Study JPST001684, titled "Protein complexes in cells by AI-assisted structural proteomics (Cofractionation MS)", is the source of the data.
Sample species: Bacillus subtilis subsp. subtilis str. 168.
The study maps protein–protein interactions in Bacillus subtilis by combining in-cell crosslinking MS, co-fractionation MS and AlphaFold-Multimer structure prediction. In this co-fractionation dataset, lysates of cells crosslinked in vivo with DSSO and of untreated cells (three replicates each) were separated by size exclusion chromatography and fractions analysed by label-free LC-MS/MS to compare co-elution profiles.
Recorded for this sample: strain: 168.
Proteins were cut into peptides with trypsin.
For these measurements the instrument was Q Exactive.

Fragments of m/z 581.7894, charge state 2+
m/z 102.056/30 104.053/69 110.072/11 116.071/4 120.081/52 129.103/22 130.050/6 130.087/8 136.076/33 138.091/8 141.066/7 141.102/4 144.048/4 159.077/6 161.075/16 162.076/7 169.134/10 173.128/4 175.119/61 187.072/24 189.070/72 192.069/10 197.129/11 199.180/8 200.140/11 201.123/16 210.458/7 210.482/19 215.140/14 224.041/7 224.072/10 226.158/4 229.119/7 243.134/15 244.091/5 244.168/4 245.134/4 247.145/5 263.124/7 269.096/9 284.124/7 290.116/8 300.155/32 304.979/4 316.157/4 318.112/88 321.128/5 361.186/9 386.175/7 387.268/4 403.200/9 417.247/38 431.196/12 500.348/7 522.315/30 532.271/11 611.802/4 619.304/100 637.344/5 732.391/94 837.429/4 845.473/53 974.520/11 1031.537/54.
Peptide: MGELLSDLER, probability 0.99
PTMs: none | Elemental formula: C48H83N13O18S | Share of listed intensity explained: 69% | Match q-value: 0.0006 | Protein: RNA polymerase sigma-H factor (sigH, P17869) | Residues: 161-170 | Protein's organism: Bacillus subtilis | Order not shown by the fragments: L8-E9
Fragment ions: 175.119 is y1 | 417.247 is y3 | 532.271 is y4 | 619.304 is y5 | 732.391 is y6 | 845.473 is y7 | 974.520 is y8 | 1031.537 is y9 | 189.070 is b2 | 318.112 is b3 | 431.196 is b4 | 161.075 is a2 | 290.116 is a3 | 403.200 is a4 | 159.077 is internal-GE-CO | 173.128 is internal-LS-CO | 187.072 is internal-GE | 201.123 is internal-LS | 215.140 is internal-EL-CO | 229.119 is internal-DL | 243.134 is internal-EL | 300.155 is internal-GEL | 102.056 is E immonium | 104.053 is M immonium